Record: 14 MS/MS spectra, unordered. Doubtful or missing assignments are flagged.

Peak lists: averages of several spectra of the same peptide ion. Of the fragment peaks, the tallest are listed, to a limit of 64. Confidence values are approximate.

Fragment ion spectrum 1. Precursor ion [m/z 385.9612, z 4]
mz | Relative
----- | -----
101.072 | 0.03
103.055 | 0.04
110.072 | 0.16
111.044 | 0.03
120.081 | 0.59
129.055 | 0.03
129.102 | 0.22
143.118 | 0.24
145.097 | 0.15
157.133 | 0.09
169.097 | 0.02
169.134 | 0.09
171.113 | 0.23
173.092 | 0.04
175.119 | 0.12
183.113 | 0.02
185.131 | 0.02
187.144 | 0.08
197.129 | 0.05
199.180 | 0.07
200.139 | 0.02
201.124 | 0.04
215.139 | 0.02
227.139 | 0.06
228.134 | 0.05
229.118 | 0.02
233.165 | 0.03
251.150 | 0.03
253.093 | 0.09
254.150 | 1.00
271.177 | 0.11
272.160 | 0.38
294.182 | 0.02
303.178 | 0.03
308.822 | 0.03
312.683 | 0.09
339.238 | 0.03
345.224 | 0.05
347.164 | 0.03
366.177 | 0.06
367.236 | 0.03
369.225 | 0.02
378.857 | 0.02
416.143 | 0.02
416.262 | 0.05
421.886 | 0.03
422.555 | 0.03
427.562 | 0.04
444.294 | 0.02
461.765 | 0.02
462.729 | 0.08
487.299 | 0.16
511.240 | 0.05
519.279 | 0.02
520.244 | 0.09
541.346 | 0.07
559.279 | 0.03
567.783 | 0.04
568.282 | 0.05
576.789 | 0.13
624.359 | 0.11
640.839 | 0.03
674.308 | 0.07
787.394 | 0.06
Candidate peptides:
1. FLKDDANIHAIQR (confidence 99%)
Intensity explained: 30% | From protein: Phosphoheptose isomerase (gmhA, P63224)
Fragment annotation:
101.072  immonium Q
110.072  immonium H
120.081  immonium F
175.119  y1
233.165  a2
303.178  y2
312.683  y5²⁺
369.225  y6²⁺
416.143  int(DDAN)
416.262  y3
427.562  y11³⁺
461.765  y8²⁺
487.299  y4
519.279  y9²⁺
567.783  y10-H2O²⁺
568.282  y10-NH3²⁺
576.789  y10²⁺
624.359  y5
640.839  y11²⁺

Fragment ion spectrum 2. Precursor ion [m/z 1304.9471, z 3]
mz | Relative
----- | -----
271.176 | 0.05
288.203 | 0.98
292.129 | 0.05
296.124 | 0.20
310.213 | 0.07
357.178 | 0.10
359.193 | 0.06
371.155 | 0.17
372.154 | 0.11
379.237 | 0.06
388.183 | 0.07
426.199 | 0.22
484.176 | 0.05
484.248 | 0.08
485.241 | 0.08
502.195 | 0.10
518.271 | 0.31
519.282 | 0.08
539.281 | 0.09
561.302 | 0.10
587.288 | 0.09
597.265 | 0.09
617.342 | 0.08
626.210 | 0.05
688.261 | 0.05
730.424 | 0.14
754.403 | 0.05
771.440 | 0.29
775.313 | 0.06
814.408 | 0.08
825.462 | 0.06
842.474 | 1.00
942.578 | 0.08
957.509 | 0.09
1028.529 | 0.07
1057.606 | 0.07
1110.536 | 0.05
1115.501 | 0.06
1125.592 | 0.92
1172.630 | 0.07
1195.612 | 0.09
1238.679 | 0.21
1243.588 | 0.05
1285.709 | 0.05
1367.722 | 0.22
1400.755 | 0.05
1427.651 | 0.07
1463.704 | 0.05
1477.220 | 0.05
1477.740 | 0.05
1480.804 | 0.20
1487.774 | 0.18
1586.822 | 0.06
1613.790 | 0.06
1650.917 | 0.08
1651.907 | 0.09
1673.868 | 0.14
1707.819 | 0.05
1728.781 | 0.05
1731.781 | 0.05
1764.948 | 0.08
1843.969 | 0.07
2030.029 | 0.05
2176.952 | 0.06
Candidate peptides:
1. GEPSEGMLC(+57.02)SFSELGISDDHNGIIELPADAPIGTDIR (confidence 90%)
Intensity explained: 56%
Fragment annotation:
271.176  y2-NH3
288.203  y2
371.155  b4
484.248  int(PIGTD)
502.195  int(PSEGM)
561.302  y5
688.261  b7
754.403  y7-NH3
771.440  y7
842.474  y8
957.509  y9
1028.529  y10
1125.592  y11
1238.679  y12
1367.722  y13
1480.804  y14
1650.917  y16
1651.907  y16 M+1
1764.948  y17

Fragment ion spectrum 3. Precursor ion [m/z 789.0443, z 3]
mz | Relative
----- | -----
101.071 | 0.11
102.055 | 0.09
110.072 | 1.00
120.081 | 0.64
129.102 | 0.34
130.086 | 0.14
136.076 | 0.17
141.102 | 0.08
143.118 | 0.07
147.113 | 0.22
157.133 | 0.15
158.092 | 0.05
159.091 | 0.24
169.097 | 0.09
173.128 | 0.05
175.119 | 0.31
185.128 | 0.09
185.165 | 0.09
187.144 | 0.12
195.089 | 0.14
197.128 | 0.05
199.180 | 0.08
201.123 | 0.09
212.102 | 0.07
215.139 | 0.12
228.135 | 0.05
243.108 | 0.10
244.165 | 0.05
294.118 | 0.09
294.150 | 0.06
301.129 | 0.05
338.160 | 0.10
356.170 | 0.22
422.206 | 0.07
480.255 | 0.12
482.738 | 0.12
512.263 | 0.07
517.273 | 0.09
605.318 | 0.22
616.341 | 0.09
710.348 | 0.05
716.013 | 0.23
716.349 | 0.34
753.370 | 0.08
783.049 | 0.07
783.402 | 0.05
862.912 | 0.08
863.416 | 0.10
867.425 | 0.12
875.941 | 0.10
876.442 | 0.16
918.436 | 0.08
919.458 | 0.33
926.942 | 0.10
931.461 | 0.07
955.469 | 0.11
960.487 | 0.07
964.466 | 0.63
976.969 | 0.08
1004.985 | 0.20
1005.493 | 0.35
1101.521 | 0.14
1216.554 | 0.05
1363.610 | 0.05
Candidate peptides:
1. FAHGVQ(+0.98)TLFFDHPNC(+57.02)IAFSR (confidence 99%)
Intensity explained: 57% | From protein: Cytoplasmic alpha-amylase (amyA, P26612)
Fragment annotation:
110.072  immonium H
120.081  immonium F
157.133  int(IA-CO)
158.092  y1-NH3
175.119  y1
185.128  int(IA)
187.144  int(TL-CO)
195.089  int(HG)
197.128  int(TL-H2O)
212.102  int(PN)
215.139  int(TL)
338.160  b3-H2O
356.170  b3
480.255  y4
482.738  y8²⁺
512.263  b5
716.349  y18³⁺
753.370  y6
783.049  parent-H2O³⁺
862.912  y14²⁺
863.416  y14²⁺ M+1
867.425  y7
918.436  y15-H2O²⁺
964.466  y8
976.969  y16²⁺
1005.493  y17²⁺
1101.521  y9
1216.554  y10
1363.610  y11

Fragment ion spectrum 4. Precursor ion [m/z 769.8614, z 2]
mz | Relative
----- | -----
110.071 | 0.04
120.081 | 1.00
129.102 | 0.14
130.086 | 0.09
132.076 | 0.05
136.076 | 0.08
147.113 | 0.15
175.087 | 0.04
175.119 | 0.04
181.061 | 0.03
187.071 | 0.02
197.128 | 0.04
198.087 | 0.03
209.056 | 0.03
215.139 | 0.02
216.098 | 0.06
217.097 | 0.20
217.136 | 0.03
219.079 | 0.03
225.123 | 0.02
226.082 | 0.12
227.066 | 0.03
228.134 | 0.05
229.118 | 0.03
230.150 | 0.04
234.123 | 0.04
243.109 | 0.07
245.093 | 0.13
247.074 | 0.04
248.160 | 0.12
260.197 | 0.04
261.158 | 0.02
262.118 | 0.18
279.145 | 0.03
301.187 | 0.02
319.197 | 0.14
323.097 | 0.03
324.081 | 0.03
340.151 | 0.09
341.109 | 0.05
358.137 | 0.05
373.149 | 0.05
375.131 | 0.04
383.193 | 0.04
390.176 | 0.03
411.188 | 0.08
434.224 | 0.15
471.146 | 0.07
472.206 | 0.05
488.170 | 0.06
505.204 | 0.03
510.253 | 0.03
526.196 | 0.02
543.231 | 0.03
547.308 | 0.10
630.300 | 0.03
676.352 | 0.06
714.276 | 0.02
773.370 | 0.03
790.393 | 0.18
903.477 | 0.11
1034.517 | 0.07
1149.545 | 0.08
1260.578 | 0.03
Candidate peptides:
1. FNQDMINELDATK (confidence 99%)
Intensity explained: 69%
Fragment annotation:
120.081  immonium F
129.102  y1-H2O
130.086  y1-NH3
147.113  y1
187.071  int(DA)
219.079  int(DM-CO)
228.134  int(IN)
229.118  int(LD)
230.150  y2-H2O
234.123  a2
243.109  int(NQ)
245.093  b2-NH3
247.074  int(DM)
248.160  y2
262.118  b2
301.187  y3-H2O
319.197  y3
358.137  int(NQD)
373.149  b3-NH3
375.131  int(QDM)
390.176  b3
434.224  y4
472.206  int(NELD)
505.204  b4
547.308  y5
630.300  y11-H2O²⁺
676.352  y6
773.370  y7-NH3
790.393  y7
903.477  y8
1034.517  y9
1149.545  y10
1260.578  y11-NH3

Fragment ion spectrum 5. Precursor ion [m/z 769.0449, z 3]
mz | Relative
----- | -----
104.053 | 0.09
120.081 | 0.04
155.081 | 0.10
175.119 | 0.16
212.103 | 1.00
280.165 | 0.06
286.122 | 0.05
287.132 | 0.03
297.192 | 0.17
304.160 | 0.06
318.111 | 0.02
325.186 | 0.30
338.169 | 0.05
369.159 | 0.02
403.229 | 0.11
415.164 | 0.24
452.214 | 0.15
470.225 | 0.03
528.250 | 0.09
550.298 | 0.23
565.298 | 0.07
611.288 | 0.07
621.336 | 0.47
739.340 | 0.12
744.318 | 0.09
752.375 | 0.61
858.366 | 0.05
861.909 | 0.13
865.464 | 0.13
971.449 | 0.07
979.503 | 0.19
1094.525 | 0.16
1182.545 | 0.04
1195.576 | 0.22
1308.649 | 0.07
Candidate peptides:
1. GALP(+15.99)N(+0.98)IPGMELTDNLMAFVER (confidence 65%)
2. GALPN(+0.98)IPGM(+15.99)ELTDNLMAFVER (confidence 35%)
From protein: Mannitol-1-phosphate 5-dehydrogenase (mtlD, P09424)
Fragment annotation, assuming the first:
104.053  immonium M
120.081  immonium F
155.081  int(PG)
175.119  y1
286.122  int(PGM)
287.132  y2-NH3
304.160  y2
318.111  int(GME)
403.229  y3
415.164  int(PGME)
452.214  b5-H2O
470.225  b5
528.250  int(PGMEL)
550.298  y4
565.298  b6-H2O
621.336  y5
752.375  y6
861.909  y15²⁺
865.464  y7
979.503  y8
1094.525  y9
1195.576  y10
1308.649  y11

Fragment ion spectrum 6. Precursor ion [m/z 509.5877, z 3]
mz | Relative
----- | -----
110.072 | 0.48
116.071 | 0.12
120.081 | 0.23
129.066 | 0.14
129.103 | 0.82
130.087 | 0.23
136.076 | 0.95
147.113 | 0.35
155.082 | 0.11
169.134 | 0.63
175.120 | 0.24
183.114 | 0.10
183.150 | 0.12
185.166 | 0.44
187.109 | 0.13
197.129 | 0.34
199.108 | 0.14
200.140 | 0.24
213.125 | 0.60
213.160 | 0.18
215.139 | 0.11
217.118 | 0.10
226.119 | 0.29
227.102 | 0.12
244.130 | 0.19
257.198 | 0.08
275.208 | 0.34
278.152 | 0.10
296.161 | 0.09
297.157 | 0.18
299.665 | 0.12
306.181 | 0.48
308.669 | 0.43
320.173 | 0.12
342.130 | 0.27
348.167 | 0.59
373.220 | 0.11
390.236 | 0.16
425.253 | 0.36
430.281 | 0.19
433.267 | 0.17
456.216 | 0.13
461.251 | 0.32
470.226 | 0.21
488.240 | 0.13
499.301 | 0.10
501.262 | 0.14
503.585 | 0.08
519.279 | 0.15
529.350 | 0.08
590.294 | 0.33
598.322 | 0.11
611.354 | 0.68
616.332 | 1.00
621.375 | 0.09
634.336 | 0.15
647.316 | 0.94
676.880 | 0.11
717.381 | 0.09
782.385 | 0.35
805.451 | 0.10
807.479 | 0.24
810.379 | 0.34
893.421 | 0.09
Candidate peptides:
1. E(-18.01)VHIEGYTPEDKK (confidence 99%)
Intensity explained: 58% | From protein: Probable Fe(2+)-trafficking protein (yggX, P0A8P3)
Fragment annotation:
110.072  immonium H
129.103  y1-H2O
130.087  y1-NH3
136.076  immonium Y
147.113  y1
183.114  a2
187.109  y3-NH3²⁺
199.108  int(TP)
227.102  int(PE)
244.130  int(DK)
257.198  y2-H2O
275.208  y2
299.665  y5-H2O²⁺
308.669  y5²⁺
320.173  a3
342.130  int(PED)
348.167  b3
390.236  y3
456.216  b8²⁺
461.251  b4
470.226  int(PEDK)
501.262  y4-H2O
503.585  parent-H2O³⁺
519.279  y4
590.294  b5
598.322  y5-H2O
616.332  y5
647.316  b6
717.381  y6
782.385  a7
810.379  b7
893.421  b8-H2O

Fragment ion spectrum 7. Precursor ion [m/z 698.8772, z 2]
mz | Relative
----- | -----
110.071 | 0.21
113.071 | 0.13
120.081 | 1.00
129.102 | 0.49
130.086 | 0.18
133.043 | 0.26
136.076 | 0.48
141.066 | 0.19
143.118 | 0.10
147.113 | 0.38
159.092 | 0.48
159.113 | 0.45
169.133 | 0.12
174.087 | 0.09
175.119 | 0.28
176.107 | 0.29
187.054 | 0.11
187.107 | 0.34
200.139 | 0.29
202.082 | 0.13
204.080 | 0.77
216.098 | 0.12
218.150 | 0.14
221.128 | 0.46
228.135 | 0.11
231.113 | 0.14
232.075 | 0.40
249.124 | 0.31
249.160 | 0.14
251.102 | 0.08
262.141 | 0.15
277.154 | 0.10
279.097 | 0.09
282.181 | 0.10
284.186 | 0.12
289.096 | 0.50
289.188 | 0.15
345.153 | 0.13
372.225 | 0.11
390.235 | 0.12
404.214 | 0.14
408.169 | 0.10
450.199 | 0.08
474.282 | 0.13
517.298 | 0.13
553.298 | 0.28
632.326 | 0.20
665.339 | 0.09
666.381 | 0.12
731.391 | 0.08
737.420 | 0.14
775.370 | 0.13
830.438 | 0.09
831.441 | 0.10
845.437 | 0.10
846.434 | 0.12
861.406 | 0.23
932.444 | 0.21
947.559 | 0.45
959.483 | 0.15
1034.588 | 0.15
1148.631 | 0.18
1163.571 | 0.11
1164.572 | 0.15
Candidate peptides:
1. FTNSPLAIYKDK (confidence 99%)
Intensity explained: 40% | From protein: UDP-galactopyranose mutase (glf, P37747)
Fragment annotation:
120.081  immonium F
129.102  y1-H2O
130.086  y1-NH3
136.076  immonium Y
147.113  y1
221.128  a2
231.113  b2-H2O
249.124  b2
262.141  y2
282.181  int(PLA)
345.153  b3-H2O
372.225  y3-H2O
390.235  y3
450.199  b4
474.282  y8²⁺
553.298  y4
666.381  y5
737.420  y6
947.559  y8
1034.588  y9
1148.631  y10

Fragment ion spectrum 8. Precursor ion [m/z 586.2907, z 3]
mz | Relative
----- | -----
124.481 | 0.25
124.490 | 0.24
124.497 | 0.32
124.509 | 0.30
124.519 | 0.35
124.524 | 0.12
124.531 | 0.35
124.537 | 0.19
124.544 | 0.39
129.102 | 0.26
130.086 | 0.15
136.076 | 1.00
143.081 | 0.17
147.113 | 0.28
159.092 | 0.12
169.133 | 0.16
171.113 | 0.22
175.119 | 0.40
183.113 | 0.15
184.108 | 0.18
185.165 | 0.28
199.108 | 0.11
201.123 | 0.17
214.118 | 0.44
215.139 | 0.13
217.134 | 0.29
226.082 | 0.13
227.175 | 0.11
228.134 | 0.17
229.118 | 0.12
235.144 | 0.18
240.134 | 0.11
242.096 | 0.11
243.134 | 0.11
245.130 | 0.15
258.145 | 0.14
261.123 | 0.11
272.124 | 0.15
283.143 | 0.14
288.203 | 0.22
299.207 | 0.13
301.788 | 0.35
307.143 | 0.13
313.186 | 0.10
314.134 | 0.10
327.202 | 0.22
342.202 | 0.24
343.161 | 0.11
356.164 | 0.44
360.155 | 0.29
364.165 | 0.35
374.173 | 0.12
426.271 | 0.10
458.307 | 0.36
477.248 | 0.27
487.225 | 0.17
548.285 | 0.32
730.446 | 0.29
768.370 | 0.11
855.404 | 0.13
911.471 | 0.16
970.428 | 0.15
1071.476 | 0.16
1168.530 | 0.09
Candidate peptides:
1. GGVIVYPTDSGYALGC(+57.02)K (confidence 99%)
Intensity explained: 32% | From protein: Uncharacterized protein YciO (yciO, P0AFR4)
Fragment annotation:
129.102  y1-H2O
130.086  y1-NH3
136.076  immonium Y
147.113  y1
214.118  b3
299.207  a4
307.143  y2
314.134  int(PTD)
327.202  b4
364.165  y3
426.271  b5
477.248  y4
548.285  y5
768.370  y7
855.404  y8
970.428  y9
1071.476  y10
1168.530  y11

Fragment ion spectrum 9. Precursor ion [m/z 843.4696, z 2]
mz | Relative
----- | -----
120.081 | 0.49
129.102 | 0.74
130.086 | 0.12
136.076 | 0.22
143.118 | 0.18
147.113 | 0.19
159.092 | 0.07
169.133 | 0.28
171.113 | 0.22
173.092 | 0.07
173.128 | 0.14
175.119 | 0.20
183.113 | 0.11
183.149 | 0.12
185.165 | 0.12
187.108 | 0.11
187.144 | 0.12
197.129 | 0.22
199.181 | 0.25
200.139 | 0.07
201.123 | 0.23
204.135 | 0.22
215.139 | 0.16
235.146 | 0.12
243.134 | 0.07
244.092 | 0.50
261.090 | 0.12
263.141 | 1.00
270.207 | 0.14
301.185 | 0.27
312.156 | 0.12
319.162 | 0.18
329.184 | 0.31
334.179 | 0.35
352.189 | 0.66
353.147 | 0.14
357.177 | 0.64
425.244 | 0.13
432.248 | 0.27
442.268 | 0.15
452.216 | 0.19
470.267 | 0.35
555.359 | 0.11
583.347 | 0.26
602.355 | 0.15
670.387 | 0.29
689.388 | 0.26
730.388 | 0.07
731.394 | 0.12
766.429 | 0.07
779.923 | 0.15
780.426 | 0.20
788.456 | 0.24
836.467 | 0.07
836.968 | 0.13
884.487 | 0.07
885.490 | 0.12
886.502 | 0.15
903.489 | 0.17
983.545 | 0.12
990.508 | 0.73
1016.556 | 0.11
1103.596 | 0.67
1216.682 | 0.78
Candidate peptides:
1. GADLILLSDVSGILDGK (confidence 99%)
Intensity explained: 47% | From protein: Acetylglutamate kinase (argB, P0A6C8)
Fragment annotation:
129.102  y1-H2O
130.086  y1-NH3
147.113  y1
187.108  y2-NH3
204.135  y2
244.092  b3
319.162  y3
329.184  a4
357.177  b4
432.248  y4
442.268  a5
470.267  b5
555.359  a6
583.347  b6
602.355  y6
689.388  y7
788.456  y8
885.490  y9-H2O
903.489  y9
990.508  y10
1103.596  y11
1216.682  y12

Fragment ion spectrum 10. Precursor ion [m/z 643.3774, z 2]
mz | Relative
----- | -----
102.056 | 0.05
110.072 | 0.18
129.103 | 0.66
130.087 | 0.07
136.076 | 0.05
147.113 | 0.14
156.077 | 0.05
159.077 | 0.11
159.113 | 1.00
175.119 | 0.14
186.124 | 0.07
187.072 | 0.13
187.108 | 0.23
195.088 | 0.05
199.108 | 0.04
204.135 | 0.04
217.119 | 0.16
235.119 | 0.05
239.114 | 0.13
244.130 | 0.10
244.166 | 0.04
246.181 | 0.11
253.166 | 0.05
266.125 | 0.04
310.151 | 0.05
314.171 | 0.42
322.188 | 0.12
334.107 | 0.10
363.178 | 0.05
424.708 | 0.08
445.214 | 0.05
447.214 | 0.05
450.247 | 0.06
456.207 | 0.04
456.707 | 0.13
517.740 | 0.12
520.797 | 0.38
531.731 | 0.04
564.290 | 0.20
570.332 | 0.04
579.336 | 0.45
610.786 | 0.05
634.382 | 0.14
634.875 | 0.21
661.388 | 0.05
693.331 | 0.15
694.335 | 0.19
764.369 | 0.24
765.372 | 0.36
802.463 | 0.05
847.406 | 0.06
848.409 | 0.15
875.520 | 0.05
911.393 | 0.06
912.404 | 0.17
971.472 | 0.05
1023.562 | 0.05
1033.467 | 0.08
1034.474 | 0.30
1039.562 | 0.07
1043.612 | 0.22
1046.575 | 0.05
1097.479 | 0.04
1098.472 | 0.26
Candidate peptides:
1. GGKPATLSTGAVVK (confidence 90%)
Intensity explained: 16% | From protein: Elongation factor P (efp, P0A6N4)
Fragment annotation:
129.103  y1-H2O
130.087  y1-NH3
147.113  y1
246.181  y2
322.188  b4-H2O
661.388  y7
875.520  y9
1043.612  y11

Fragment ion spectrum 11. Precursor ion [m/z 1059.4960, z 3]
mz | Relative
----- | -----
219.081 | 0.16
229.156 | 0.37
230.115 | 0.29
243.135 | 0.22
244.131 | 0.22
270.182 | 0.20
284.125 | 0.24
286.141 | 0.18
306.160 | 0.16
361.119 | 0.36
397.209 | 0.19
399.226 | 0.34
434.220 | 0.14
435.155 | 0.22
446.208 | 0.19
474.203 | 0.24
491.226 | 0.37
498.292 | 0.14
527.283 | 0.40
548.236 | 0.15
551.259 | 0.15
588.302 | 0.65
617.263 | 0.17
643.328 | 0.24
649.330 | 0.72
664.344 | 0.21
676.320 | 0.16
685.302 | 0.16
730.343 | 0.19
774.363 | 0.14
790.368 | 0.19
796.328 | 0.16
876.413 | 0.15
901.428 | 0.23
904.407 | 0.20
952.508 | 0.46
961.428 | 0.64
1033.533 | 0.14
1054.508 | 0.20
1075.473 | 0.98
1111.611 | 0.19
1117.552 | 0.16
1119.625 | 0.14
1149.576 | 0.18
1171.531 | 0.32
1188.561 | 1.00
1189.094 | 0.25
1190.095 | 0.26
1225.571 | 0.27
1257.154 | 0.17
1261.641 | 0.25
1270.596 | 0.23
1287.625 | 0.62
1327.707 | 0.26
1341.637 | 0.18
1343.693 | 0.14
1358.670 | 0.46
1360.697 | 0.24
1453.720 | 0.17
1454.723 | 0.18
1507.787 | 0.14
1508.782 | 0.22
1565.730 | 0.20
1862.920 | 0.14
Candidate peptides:
1. FDGDITVQLQGDGPM(+15.99)N(+0.98)LAVINGNNNQQMR (confidence 99%)
Intensity explained: 40% | From protein: 33 kDa chaperonin (hslO, P0A6Y5)
Fragment annotation:
286.141  int(GDI)
306.160  y2
399.226  int(N(+0.98)LAV)
434.220  y3
435.155  b4
548.236  b5
676.320  y5
730.343  b7-H2O
790.368  y6
876.413  b8
904.407  y7
961.428  y8
1075.473  y9
1117.552  b10
1171.531  y10-NH3
1188.561  y10
1270.596  y11-NH3
1287.625  y11
1341.637  y12-NH3
1358.670  y12
1454.723  y13-NH3

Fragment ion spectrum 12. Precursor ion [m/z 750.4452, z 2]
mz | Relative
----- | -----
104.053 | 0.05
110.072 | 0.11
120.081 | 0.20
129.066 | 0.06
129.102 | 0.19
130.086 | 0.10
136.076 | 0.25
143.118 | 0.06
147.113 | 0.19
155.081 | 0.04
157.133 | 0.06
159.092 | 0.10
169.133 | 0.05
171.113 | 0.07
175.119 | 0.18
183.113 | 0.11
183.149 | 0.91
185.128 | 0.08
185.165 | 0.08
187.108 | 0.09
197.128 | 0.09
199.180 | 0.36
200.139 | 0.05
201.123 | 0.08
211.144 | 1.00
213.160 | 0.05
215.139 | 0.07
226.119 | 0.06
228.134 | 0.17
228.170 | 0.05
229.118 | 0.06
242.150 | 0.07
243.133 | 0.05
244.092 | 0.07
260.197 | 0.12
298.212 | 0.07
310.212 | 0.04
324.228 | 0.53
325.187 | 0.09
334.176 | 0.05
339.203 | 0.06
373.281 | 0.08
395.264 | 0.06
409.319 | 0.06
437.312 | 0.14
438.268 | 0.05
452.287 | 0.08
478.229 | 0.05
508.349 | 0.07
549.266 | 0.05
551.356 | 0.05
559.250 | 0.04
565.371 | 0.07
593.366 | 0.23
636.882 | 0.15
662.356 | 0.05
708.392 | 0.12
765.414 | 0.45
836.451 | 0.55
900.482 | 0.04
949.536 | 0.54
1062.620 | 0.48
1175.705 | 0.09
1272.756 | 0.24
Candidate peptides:
1. GAVPIILAGN(+0.98)GYLLK (confidence 99%)
Intensity explained: 77% | From protein: Succinate semialdehyde dehydrogenase [NAD(P)+] Sad (sad, P76149)
Fragment annotation:
129.066  b2
129.102  y1-H2O
130.086  y1-NH3
136.076  immonium Y
143.118  int(AV-CO)
147.113  y1
157.133  int(LA-CO)
169.133  int(VP-CO)
171.113  int(AV)
183.149  int(PI-CO)
185.128  int(LA)
197.128  int(VP)
200.139  a3
211.144  int(PI)
228.134  b3
242.150  int(LAG)
244.092  int(AGN(+0.98))
260.197  y2
298.212  int(ILA)
310.212  int(VPI)
324.228  int(PII)
325.187  b4
334.176  int(GYL)
373.281  y3
437.312  int(PIIL)
438.268  b5
508.349  int(PIILA)
551.356  b6
565.371  int(PIILAG)
593.366  y5
636.882  y12²⁺
708.392  y6
765.414  y7
836.451  y8
949.536  y9
1062.620  y10
1175.705  y11
1272.756  y12

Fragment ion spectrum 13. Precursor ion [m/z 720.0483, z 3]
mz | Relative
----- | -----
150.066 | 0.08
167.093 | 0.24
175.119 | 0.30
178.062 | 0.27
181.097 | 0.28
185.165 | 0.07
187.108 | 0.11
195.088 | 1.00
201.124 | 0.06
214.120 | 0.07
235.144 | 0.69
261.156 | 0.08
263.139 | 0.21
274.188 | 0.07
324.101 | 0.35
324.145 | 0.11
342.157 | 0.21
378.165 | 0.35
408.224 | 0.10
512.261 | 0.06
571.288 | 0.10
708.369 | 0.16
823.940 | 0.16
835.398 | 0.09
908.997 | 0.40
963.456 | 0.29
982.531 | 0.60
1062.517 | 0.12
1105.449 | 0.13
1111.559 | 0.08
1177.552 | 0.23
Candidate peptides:
1. GHFGLALQSYAHFTSPIRR (confidence 60%)
Fragment annotation:
167.093  a2
175.119  y1
195.088  b2
324.145  b3-H2O
342.157  b3
512.261  b5
823.940  y14²⁺
908.997  y16²⁺
982.531  y17²⁺

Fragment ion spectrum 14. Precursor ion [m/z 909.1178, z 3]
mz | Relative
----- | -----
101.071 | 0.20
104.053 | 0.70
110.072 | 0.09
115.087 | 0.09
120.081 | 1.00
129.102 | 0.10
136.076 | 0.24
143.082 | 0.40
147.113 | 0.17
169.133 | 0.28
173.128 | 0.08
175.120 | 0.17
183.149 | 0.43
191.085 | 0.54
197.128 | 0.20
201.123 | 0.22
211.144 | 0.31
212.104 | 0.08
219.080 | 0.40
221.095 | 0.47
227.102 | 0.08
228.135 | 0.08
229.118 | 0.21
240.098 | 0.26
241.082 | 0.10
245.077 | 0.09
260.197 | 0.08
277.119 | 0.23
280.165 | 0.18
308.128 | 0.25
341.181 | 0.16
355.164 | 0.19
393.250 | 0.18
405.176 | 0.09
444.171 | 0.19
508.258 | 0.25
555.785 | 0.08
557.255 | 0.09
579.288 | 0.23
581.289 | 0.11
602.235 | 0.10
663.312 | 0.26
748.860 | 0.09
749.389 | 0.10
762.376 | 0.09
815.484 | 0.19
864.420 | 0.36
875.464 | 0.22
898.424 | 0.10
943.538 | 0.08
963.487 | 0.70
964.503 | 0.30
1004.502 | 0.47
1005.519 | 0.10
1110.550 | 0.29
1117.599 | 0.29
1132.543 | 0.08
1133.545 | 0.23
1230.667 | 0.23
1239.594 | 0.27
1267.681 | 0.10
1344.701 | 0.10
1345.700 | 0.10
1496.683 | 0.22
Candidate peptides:
1. GEIHAAGLDVFEQEPLSVDSPLLSMA (confidence 90%)
Intensity explained: 44% | From protein: Glyoxylate/hydroxypyruvate reductase B (ghrB, P37666)
Fragment annotation:
101.071  immonium Q
104.053  immonium M
110.072  immonium H
120.081  immonium F
221.095  y2
308.128  y3
355.164  int(QEP)
405.176  int(FEQ)
508.258  b5
555.785  b11²⁺
579.288  b6
748.860  b14²⁺
749.389  b8
864.420  b9
963.487  b10
964.503  b10 M+1
1004.502  b19²⁺
1110.550  b11
1239.594  b12
1496.683  b14

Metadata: The biological material was derived from Escherichia coli. For these spectra the fragmentation method was HCD.